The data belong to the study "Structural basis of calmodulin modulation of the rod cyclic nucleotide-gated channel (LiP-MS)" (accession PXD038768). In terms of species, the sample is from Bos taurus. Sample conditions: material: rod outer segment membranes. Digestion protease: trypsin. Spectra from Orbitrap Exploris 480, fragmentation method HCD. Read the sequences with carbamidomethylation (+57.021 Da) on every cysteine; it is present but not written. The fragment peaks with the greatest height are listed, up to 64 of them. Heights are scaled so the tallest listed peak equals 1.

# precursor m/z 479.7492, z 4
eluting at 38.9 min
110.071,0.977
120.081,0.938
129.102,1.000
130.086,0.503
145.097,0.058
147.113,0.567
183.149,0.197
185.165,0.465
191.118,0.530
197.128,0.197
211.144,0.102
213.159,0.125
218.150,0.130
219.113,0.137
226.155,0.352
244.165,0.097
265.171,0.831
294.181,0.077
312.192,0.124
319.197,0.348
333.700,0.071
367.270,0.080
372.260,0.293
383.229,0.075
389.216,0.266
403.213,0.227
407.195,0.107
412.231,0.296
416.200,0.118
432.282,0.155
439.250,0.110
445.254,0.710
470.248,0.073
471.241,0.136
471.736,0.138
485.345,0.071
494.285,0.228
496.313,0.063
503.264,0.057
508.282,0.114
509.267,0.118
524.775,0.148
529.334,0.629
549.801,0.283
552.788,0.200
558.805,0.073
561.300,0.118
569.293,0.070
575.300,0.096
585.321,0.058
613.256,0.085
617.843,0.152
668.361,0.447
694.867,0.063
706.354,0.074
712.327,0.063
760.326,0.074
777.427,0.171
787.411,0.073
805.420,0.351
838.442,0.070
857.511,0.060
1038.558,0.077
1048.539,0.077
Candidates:
1. AFATHSTDVEEDKIPKK (90%)
Molecular formula: C84H134N22O29; Theoretical neutral mass: 1914.9687 Da; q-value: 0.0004; Protein: S-arrestin (SAG, P08168); Species: Bos taurus; Neutral mass: 1914.968 Da
Ions assigned: imm H 110.071, imm F 120.081, y1-18 129.102, y1-17 130.086, y1 147.113, a2 191.118, b2 219.113, y3 372.260, y4 485.345, y13^3 509.267, y12^2 694.867, y7 857.511